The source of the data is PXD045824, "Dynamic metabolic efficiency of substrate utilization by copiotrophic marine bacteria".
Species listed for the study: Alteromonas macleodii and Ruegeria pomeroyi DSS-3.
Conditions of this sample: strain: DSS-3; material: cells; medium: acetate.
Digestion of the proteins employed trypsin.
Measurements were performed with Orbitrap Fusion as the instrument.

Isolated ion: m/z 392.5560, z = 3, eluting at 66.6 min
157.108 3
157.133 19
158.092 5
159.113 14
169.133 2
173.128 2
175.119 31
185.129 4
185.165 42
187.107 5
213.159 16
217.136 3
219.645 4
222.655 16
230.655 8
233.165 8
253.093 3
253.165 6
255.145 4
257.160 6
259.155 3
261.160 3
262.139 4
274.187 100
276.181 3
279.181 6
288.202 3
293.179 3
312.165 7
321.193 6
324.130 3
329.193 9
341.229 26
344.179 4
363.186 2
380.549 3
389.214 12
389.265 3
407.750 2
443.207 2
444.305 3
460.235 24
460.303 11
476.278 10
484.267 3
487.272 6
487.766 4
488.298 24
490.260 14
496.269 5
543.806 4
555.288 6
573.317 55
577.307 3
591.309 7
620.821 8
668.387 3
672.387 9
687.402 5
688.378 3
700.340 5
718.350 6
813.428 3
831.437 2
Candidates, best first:
* AIRFPTTDVR (firm, 99%)
PTMs: none
Chemical formula: C52H86N16O15
Calculated mass: 1174.6459 Da
Error: +0.3 ppm
Bonds covered: 8 of 9
Protein: DNA gyrase subunit A (gyrA, Q5LRS4)
Location: 712-721
Observed mass: 1174.646 Da
Residues whose order the peaks leave open: A1-I2
Labelled peaks: y1-H2O+ 157.108 | a2+ 157.133 | y1-NH3+ 158.092 | y1+ 175.119 | b2+ 185.129 | y2-NH3+ 257.160 | y2+ 274.187 | b5++ 293.179 | b3+ 341.229 | y3+ 389.214 | a4+ 460.303 | b4+ 488.298 | y4+ 490.260 | y8++ 496.269 | y9-H2O++ 543.806 | y5+ 591.309 | b6-H2O+ 668.387